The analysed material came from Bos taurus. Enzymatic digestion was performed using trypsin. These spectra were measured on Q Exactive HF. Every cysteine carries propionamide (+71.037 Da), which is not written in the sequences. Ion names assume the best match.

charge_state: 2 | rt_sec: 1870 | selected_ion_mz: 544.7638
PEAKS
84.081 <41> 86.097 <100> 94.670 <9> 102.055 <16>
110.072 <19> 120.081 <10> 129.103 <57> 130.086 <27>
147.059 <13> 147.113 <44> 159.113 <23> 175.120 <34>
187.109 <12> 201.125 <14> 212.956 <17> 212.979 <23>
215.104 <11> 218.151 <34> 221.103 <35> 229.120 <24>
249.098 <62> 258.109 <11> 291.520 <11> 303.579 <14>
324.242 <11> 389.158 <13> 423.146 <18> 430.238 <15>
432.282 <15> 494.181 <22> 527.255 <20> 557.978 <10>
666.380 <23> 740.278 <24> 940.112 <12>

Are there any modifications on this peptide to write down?
Yes, list cyclisation to pyroglutamate on the N-terminus.

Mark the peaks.
147.113 y1 +K
218.151 y2 +A
432.282 y4 +TI
666.380 y6 +AY
249.098 b2 +[-17.0265]-QH
423.146 b3 +C
494.181 b4 +A
129.103 y1-H2O
130.086 y1-NH3
201.125 y2-NH3
740.278 b6-H2O
221.103 a2
84.081 Imm-K-NH3
86.097 Imm-L/I
110.072 Imm-H

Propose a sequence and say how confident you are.
- [-17.0265]-QHCAYTIAK	99%